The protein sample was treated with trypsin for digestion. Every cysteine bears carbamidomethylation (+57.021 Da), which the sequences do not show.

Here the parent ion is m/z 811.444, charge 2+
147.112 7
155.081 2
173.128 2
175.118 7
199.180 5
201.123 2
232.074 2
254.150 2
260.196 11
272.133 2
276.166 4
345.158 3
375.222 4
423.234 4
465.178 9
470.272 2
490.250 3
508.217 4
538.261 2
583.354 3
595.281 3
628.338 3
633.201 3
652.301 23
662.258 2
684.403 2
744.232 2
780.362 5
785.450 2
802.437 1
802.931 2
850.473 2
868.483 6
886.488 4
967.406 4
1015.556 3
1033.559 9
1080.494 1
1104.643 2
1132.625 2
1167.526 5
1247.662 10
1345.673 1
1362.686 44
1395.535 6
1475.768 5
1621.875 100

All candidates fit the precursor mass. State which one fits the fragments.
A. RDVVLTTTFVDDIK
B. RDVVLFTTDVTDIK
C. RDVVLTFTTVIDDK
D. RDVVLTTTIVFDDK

A

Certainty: 0.99
Peaks accounted for: y1 147.11; y2 260.20; b2 272.13; y3 375.22; b4 470.27; y4 490.25; b5 583.35; b6 684.40; b7 785.45; precursor-H2O++ 802.44; precursor-NH3++ 802.93; b8-H2O 868.48; b8 886.49; b9-H2O 1015.56; b9 1033.56; a10 1104.64; b10 1132.63; b11 1247.66; b12-NH3 1345.67; b12 1362.69; b13 1475.77; precursor 1621.88